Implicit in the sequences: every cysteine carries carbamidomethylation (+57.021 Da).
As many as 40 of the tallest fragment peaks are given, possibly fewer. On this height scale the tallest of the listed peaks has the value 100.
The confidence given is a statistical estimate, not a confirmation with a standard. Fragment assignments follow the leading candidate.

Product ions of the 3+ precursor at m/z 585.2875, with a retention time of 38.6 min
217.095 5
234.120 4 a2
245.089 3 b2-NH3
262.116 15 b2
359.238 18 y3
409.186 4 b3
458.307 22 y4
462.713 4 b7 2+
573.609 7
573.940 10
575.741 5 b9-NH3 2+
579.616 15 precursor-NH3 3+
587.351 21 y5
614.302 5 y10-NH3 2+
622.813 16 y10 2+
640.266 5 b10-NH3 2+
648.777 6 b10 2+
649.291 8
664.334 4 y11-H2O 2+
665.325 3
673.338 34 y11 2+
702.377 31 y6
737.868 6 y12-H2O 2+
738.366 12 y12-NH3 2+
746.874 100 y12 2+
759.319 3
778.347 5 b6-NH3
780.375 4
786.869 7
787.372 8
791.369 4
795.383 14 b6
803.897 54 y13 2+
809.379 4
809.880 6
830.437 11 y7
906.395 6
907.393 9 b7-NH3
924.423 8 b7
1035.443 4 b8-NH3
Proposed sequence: FNFTREEQDEVALR
Match confidence: very high
Mods: none; Formula: C76H116N22O26; Theoretical neutral mass: 1752.8431 Da; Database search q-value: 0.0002; Protein match: 3-ketoacyl-CoA thiolase (NEF87_001581, A0ABY6HP46); Species: Candidatus Lokiarchaeum; Measured neutral mass: 1752.841 Da; Order taken from the database: R5-E6, A12-R14

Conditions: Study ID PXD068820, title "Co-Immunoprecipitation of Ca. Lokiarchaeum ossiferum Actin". The sample was sourced from Candidatus Lokiarchaeum ossiferum. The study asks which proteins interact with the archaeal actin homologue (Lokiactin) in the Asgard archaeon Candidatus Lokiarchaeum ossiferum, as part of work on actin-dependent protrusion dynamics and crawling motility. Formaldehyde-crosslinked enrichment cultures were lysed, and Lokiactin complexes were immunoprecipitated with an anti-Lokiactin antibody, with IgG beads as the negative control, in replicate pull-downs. Peptides were generated by digestion with trypsin. Instrument = timsTOF HT.